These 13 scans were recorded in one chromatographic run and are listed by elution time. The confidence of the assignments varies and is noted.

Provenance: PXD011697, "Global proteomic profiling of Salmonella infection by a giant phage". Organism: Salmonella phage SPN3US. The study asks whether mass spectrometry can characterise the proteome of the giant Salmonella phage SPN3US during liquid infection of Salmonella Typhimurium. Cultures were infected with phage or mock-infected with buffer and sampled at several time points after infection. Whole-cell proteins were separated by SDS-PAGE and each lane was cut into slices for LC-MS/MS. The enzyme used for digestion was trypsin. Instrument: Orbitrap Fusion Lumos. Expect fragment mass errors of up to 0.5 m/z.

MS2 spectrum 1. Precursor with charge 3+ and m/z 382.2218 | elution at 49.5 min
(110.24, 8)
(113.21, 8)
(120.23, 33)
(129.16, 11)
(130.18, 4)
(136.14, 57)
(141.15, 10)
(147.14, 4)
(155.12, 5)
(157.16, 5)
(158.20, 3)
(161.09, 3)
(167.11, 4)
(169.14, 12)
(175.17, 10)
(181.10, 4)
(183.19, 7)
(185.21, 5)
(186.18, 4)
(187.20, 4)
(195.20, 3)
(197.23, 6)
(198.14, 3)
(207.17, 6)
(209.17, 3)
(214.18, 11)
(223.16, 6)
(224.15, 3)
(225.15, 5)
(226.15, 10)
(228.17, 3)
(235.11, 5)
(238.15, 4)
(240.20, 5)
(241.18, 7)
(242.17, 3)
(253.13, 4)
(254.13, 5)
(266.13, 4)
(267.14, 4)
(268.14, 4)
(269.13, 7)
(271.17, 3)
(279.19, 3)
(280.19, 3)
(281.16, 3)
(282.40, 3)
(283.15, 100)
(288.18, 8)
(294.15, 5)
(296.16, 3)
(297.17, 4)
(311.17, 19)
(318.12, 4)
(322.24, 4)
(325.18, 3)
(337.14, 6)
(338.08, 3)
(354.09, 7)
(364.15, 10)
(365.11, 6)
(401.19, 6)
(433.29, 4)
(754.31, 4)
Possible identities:
#1 GMVLTGGGALLR (prob. 0.90)
Monoisotopic mass: 1143.6434 Da
Peaks accounted for: 161.09 -> a2 | 175.17 -> y1

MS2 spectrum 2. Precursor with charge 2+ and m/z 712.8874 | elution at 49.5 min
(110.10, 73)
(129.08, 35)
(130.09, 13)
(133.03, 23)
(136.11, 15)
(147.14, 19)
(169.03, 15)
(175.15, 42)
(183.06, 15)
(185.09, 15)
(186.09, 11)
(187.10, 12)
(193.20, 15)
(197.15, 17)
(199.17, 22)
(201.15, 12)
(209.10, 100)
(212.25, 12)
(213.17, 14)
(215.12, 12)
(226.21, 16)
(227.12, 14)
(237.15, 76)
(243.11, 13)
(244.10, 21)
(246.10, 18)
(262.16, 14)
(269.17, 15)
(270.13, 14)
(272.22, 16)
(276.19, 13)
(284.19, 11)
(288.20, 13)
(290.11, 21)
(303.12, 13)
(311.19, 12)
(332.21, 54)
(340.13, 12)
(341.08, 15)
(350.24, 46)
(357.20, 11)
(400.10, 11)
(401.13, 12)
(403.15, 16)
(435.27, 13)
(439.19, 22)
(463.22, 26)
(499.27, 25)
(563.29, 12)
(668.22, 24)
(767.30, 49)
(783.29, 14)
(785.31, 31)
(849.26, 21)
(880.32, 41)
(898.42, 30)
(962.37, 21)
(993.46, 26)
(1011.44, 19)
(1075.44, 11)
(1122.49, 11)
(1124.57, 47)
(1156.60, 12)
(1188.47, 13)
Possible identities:
#1 HVLIIGGGDGAM(+15.99)LR (prob. 0.99)
Monoisotopic mass: 1423.7606 Da
Peaks accounted for: 175.15 -> y1 | 209.10 -> a2 | 237.15 -> b2 | 288.20 -> y2 | 332.21 -> b3-H2O | 350.24 -> b3 | 435.27 -> y3 or a4 | 463.22 -> b4 | 563.29 -> y5 | 849.26 -> y9 | 962.37 -> y10 | 1075.44 -> y11 | 1188.47 -> y12

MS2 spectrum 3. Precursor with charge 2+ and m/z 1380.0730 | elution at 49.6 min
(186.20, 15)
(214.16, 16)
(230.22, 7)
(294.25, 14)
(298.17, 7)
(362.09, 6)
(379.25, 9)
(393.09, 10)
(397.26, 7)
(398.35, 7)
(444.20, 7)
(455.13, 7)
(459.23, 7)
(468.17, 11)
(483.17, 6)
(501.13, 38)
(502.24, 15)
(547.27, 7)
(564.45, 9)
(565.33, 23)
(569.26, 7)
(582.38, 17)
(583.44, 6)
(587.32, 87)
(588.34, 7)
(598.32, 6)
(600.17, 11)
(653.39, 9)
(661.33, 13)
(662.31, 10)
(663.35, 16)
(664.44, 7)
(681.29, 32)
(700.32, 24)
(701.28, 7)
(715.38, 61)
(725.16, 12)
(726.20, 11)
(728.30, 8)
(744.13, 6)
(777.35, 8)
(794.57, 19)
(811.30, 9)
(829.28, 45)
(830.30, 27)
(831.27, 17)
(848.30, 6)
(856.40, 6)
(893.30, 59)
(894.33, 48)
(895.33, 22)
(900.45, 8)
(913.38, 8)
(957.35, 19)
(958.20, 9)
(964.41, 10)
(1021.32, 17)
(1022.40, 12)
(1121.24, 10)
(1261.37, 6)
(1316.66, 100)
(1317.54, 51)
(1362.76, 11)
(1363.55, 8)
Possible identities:
#1 NVGSFDNNDDNVGSGM(+15.99)VGAPAC(+57.02)GDVM(+15.99)K (prob. 0.90)
Monoisotopic mass: 2758.1269 Da
Peaks accounted for: 186.20 -> a2 | 214.16 -> b2 | 294.25 -> y2 | 393.09 -> y3 | 547.27 -> y5-H2O | 565.33 -> y5 | 725.16 -> y6 | 848.30 -> b8 | 893.30 -> y8 | 964.41 -> y9 | 1021.32 -> y10 | 1022.40 -> y10 M+1

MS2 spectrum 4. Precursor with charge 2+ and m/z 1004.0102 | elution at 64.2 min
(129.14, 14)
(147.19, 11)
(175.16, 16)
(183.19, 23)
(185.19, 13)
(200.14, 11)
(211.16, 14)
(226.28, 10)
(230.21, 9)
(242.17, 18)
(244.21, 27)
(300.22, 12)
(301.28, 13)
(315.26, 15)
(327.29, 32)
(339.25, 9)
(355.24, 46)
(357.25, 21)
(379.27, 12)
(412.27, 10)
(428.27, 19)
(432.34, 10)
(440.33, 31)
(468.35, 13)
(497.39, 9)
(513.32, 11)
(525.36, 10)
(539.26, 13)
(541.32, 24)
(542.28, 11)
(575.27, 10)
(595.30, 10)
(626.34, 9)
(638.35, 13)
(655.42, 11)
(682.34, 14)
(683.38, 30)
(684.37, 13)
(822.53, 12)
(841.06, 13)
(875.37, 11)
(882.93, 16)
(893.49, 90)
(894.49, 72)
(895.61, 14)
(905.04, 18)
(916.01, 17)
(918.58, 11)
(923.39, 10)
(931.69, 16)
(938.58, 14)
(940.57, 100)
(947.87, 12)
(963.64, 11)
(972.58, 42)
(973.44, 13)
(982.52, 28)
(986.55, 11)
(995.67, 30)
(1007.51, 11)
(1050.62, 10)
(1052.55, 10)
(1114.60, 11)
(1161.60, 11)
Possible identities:
#1 KDLALNQAM(+15.99)IPLGSC(+57.02)TMK (prob. 0.99)
Monoisotopic mass: 2005.9999 Da
Peaks accounted for: 129.14 -> y1-H2O | 147.19 -> y1 | 244.21 -> b2 | 339.25 -> b3-H2O | 357.25 -> b3 | 379.27 -> y3 | 428.27 -> b4 | 513.32 -> a5 | 539.26 -> y4 | 541.32 -> b5 | 542.28 -> b5 M+1 | 626.34 -> y5 | 638.35 -> b6-NH3 | 655.42 -> b6 | 683.38 -> y6 | 684.37 -> y6 M+1 | 893.49 -> y8 | 1114.60 -> b10

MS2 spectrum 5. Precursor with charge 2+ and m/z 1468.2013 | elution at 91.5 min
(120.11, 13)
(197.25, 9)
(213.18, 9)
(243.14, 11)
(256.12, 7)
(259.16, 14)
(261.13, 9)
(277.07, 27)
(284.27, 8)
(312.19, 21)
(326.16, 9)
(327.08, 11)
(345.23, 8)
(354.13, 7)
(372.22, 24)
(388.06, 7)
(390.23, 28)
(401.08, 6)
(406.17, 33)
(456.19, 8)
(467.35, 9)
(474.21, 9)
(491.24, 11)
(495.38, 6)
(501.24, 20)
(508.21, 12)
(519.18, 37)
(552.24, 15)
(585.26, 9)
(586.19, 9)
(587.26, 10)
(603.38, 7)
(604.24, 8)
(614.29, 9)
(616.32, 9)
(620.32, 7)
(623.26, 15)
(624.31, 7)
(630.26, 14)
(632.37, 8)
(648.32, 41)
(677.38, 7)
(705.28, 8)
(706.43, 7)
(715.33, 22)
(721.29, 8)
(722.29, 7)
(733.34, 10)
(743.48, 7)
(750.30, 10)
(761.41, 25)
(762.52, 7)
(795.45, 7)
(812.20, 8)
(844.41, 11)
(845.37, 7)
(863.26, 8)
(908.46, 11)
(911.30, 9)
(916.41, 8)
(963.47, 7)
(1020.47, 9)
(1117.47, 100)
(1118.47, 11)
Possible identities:
#1 EIFEELFPVPSAAEC(+57.02)VPGGPSVAC(+57.02)SSAK (prob. 0.90)
Monoisotopic mass: 2934.3779 Da
Peaks accounted for: 120.11 -> imm(F) | 243.14 -> b2 | 372.22 -> b3-H2O | 390.23 -> b3 | 491.24 -> a4 | 501.24 -> b4-H2O | 519.18 -> b4 | 552.24 -> y5 | 620.32 -> a5 | 623.26 -> y6 | 624.31 -> y6 M+1 | 630.26 -> b5-H2O | 648.32 -> b5 | 705.28 -> y7-NH3 | 733.34 -> a6 | 743.48 -> b6-H2O | 761.41 -> b6 | 762.52 -> b6 M+1 | 908.46 -> b7 | 916.41 -> y19 2+ | 963.47 -> y10 | 1020.47 -> y11 | 1117.47 -> y12 | 1118.47 -> y12 M+1

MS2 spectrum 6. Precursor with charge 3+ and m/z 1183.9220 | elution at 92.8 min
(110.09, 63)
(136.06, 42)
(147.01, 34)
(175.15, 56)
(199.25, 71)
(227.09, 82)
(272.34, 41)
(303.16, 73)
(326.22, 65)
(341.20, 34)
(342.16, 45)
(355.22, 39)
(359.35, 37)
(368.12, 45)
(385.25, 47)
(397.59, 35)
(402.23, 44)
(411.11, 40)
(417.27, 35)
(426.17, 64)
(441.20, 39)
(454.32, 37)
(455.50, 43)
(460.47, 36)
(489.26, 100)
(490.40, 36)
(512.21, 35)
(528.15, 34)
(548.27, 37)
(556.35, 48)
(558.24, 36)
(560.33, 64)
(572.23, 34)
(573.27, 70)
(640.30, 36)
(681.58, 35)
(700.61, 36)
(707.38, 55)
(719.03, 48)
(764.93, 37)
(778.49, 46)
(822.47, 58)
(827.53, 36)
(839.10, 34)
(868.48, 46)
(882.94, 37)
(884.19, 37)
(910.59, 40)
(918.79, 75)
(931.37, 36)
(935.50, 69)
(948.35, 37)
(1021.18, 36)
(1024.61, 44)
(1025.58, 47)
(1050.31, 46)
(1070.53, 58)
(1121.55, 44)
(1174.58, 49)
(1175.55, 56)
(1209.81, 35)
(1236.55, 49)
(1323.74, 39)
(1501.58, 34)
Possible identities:
#1 LIVLGGPAM(+15.99)NIGLGGGAASSMASGQSDADLDFASVQR (prob. 0.80)
#2 LIVLGGPAMNIGLGGGAASSM(+15.99)ASGQSDADLDFASVQR (prob. 0.10)
Peaks accounted for (top candidate): 175.15 -> y1 | 199.25 -> a2 | 227.09 -> b2 | 303.16 -> y2 | 326.22 -> b3 | 402.23 -> y3 | 489.26 -> y4 | 490.40 -> y4 M+1 | 560.33 -> y5 | 707.38 -> y6 | 822.47 -> y7 | 868.48 -> b9 | 935.50 -> y8 | 1050.31 -> b24 2+ or y9 | 1121.55 -> y10 | 1236.55 -> y11 | 1323.74 -> y12

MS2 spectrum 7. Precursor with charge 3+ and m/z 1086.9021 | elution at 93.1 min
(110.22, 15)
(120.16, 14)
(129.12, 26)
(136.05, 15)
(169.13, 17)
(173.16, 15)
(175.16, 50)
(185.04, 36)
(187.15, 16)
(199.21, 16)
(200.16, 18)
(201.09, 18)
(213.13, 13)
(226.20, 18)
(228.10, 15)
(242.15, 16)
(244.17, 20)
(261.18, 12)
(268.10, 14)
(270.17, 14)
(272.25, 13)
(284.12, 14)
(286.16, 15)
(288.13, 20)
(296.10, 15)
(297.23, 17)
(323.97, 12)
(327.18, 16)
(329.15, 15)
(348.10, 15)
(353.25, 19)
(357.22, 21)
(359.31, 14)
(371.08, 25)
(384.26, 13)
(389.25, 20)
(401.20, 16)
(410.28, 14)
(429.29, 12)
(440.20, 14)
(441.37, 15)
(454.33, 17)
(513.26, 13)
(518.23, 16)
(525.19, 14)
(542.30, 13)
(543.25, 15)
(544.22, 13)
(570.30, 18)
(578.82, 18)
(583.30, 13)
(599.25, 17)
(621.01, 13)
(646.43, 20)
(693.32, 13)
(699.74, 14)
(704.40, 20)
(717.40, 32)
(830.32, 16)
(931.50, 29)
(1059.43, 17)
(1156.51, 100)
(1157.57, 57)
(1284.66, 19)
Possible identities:
#1 GETTLNLSLFLKDPATTTAQPQTLAQEVDR (prob. 0.90)
Monoisotopic mass: 3257.6780 Da
Peaks accounted for: 120.16 -> imm(F) | 169.13 -> b2-H2O | 175.16 -> y1 | 187.15 -> b2 | 270.17 -> b3-H2O | 288.13 -> b3 | 359.31 -> y6 2+ | 389.25 -> y3 | 518.23 -> y4 | 578.82 -> y10 2+ | 599.25 -> b6-NH3 | 646.43 -> y5 | 717.40 -> y6 | 830.32 -> y7 or y15 2+ | 931.50 -> y8 | 1156.51 -> y10 | 1157.57 -> y10 M+1 | 1284.66 -> y11

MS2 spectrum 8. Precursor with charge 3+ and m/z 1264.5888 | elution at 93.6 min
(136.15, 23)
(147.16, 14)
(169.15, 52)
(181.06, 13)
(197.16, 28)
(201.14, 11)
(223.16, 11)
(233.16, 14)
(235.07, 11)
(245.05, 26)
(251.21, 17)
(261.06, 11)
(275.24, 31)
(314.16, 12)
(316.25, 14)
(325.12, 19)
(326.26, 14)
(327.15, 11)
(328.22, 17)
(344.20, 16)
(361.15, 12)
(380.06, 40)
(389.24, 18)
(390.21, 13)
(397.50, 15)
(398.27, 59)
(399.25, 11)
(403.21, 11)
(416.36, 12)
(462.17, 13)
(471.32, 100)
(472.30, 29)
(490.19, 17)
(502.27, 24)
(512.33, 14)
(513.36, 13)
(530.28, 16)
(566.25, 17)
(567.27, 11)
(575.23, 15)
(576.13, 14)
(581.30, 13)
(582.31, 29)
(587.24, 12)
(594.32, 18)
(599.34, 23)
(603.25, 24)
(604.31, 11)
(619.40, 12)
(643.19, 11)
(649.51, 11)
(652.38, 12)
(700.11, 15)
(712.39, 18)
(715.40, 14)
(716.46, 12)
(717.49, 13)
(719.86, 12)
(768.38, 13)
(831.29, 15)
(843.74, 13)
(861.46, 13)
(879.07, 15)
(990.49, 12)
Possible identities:
#1 YSM(+15.99)PVPMM(+15.99)NIINGGEHADNNVDIQEFMIQPVGAK (prob. 0.50)
#2 YSM(+15.99)PVPM(+15.99)MNIINGGEHADNNVDIQEFMIQPVGAK (prob. 0.35)
Peaks accounted for (top candidate): 136.15 -> imm(Y) | 147.16 -> y1 | 201.14 -> y2-NH3 | 223.16 -> a2 | 233.16 -> b2-H2O | 251.21 -> b2 | 275.24 -> y3 | 380.06 -> b3-H2O | 398.27 -> b3 | 399.25 -> b3 M+1 | 471.32 -> y5 | 472.30 -> y5 M+1 | 594.32 -> b5 | 599.34 -> y6 | 712.39 -> y7 | 990.49 -> y9

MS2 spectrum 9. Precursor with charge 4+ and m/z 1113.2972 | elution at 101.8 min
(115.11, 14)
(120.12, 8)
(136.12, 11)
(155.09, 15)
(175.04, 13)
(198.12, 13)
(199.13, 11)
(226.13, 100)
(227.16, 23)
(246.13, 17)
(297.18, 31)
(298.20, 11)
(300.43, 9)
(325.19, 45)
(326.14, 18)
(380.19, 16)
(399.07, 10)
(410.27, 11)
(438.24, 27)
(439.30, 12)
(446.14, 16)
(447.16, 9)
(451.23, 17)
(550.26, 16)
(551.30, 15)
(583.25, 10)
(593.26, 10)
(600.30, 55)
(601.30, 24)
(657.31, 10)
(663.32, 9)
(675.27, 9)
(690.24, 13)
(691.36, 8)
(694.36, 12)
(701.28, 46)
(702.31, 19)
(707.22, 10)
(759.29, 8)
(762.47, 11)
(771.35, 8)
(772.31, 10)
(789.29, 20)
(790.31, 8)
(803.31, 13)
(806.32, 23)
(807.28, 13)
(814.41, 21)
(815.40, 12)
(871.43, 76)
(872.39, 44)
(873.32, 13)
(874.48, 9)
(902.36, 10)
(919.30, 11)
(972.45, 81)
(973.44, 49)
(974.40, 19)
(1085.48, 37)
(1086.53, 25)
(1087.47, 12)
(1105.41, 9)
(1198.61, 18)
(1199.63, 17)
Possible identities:
#1 TDNDFNVIGEPEVFYC(+57.02)KPADDYLPQPGAVLITGITPQEAR (prob. 0.90)
Monoisotopic mass: 4449.1475 Da
Peaks accounted for: 120.12 -> imm(F) | 136.12 -> imm(Y) | 175.04 -> y1 | 246.13 -> y2 | 297.18 -> b5 2+ | 446.14 -> b4 | 583.25 -> y5-NH3 | 593.26 -> b5 | 600.30 -> y5 | 601.30 -> y5 M+1 | 690.24 -> b6-NH3 | 691.36 -> b6-NH3 M+1 | 701.28 -> y6 | 702.31 -> y6 M+1 | 707.22 -> b6 | 789.29 -> b7-NH3 or b14 2+ | 806.32 -> b7 | 807.28 -> b7 M+1 | 814.41 -> y7 | 815.40 -> y7 M+1 | 871.43 -> y8 | 872.39 -> y8 M+1 | 902.36 -> b8-NH3 | 919.30 -> b8 | 972.45 -> y9 | 973.44 -> y9 M+1 | 1085.48 -> y10 | 1086.53 -> y10 M+1 | 1105.41 -> b10 | 1198.61 -> y11 | 1199.63 -> y11 M+1

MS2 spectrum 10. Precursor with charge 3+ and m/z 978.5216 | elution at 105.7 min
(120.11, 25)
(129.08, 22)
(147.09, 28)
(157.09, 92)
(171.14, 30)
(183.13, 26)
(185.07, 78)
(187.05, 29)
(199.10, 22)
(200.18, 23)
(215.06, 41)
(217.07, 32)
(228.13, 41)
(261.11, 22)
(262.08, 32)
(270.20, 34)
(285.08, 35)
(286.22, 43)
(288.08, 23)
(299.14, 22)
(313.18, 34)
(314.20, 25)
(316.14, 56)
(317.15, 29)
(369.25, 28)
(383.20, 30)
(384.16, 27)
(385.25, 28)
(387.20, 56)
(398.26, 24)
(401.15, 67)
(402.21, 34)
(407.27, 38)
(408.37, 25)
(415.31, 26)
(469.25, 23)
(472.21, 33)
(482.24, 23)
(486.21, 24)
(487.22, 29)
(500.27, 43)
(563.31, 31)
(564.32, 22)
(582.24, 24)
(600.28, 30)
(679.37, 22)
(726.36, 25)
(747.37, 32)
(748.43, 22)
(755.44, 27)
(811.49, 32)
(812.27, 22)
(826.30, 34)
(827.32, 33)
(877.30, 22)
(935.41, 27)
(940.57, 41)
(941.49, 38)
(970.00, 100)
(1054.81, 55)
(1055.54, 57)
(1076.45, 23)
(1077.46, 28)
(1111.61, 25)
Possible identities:
#1 AITDVVNIGIGGSDLGPFMVTEALRPYK (prob. 0.90)
Monoisotopic mass: 2932.5368 Da
Peaks accounted for: 120.11 -> imm(F) | 129.08 -> y1-H2O | 147.09 -> y1 | 157.09 -> a2 | 185.07 -> b2 | 286.22 -> b3 | 383.20 -> b4-H2O | 401.15 -> b4 | 407.27 -> y3 | 482.24 -> b5-H2O | 500.27 -> b5 | 563.31 -> y4 | 726.36 -> y12 2+ | 747.37 -> y6 | 811.49 -> y14 2+ | 826.30 -> b8 | 1054.81 -> y20 2+ | 1076.45 -> y9

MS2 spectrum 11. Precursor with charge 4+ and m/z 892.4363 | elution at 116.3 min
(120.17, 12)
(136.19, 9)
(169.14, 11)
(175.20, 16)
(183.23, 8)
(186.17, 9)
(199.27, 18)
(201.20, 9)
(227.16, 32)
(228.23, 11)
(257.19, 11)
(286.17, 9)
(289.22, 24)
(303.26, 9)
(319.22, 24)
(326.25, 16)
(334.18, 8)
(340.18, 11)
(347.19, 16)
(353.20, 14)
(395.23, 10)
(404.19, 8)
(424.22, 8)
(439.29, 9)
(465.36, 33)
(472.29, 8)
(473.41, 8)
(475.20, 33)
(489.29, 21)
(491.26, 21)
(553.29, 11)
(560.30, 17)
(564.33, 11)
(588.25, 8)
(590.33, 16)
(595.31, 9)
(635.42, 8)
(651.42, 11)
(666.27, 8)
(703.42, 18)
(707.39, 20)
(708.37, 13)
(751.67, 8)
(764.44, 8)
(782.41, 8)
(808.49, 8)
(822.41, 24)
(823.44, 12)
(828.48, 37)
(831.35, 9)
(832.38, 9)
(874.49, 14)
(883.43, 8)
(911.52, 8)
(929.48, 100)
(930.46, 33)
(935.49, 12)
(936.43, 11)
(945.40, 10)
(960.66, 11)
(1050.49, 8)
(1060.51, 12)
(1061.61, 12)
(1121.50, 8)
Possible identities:
#1 C(+57.02)WQLGDANPILFIHDVGAGGLSNAMPELVSDGGR (prob. 0.99)
Monoisotopic mass: 3565.7082 Da
Peaks accounted for: 120.17 -> imm(F) | 175.20 -> y1 | 289.22 -> y3 | 319.22 -> a2 | 347.19 -> b2 | 404.19 -> y4 | 465.36 -> y9 2+ | 475.20 -> b3 | 491.26 -> y5 | 560.30 -> a4 | 588.25 -> b4 | 590.33 -> y6 | 703.42 -> y7 | 831.35 -> b7 | 832.38 -> y8 | 911.52 -> y9-H2O | 929.48 -> y9 | 930.46 -> y9 M+1 | 945.40 -> b8 | 1060.51 -> y10 | 1061.61 -> b20 2+

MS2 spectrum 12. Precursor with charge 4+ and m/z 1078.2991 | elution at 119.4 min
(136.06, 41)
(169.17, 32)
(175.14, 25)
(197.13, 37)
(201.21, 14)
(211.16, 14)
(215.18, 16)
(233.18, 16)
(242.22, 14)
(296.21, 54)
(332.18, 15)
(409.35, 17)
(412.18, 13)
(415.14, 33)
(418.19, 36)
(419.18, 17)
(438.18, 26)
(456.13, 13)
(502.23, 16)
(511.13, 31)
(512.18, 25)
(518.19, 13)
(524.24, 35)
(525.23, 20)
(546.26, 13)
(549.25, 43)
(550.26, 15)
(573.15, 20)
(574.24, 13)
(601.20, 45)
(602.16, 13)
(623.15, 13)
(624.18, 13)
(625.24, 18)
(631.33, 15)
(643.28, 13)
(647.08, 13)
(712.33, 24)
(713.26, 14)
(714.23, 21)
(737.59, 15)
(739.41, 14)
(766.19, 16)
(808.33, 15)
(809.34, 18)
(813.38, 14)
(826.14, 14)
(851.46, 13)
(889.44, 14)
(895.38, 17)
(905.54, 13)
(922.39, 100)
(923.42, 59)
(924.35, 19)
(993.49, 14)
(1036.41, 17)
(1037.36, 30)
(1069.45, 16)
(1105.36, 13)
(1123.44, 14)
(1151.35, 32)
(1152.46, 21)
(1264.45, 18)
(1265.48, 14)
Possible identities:
#1 LSLYTAC(+57.02)GGISPAYTLPVVLDVGTNNQQLLNDPLYMGWR (prob. 0.90)
Monoisotopic mass: 4309.1552 Da
Peaks accounted for: 136.06 -> imm(Y) | 175.14 -> y1 | 201.21 -> b2 | 296.21 -> b3-H2O | 418.19 -> y3 | 549.25 -> y4 | 550.26 -> y4 M+1 | 631.33 -> b6-H2O | 712.33 -> y5 | 713.26 -> y5 M+1 | 808.33 -> y6-NH3 | 809.34 -> b7 | 895.38 -> a9 | 922.39 -> y7 | 1036.41 -> b10 | 1037.36 -> y8 | 1123.44 -> b11 | 1151.35 -> y9 | 1152.46 -> y9 M+1 | 1264.45 -> y10 or y22-H2O 2+

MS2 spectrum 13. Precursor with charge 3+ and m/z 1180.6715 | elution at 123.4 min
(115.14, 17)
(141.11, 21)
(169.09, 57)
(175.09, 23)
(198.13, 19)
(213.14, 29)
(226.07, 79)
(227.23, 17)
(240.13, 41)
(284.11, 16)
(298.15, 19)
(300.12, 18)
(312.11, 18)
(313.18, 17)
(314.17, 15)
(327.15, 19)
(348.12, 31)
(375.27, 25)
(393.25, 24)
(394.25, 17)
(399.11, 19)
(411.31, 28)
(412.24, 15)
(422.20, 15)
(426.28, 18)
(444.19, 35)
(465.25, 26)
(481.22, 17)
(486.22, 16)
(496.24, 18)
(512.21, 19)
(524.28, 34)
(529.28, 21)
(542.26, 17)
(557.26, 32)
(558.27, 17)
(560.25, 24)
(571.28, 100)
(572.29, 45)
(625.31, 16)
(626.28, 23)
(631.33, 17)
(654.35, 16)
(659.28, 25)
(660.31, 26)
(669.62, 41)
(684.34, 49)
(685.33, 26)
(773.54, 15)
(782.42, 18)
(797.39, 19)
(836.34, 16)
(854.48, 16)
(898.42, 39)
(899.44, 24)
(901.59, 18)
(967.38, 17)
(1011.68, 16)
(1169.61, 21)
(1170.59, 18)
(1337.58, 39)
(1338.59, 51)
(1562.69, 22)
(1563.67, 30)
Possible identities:
#1 AAMLGLPLSLLPYSPDVPAAPQPAGTLTLLPVSLR (prob. 0.90)
Monoisotopic mass: 3538.9837 Da
Peaks accounted for: 175.09 -> y1 | 375.27 -> y3 | 399.11 -> y7 2+ | 444.19 -> b5 | 529.28 -> a6 | 557.26 -> b6 | 571.28 -> y5 | 572.29 -> y5 M+1 | 626.28 -> a7 | 654.35 -> b7 | 669.62 -> y13 2+ | 684.34 -> y6 | 685.33 -> y6 M+1 | 797.39 -> y7 | 836.34 -> b9-H2O | 854.48 -> b9 | 898.42 -> y8 | 899.44 -> y8 M+1 | 901.59 -> y18 2+ | 967.38 -> b10 | 1011.68 -> y9 | 1169.61 -> y11 | 1170.59 -> y11 M+1 | 1337.58 -> y13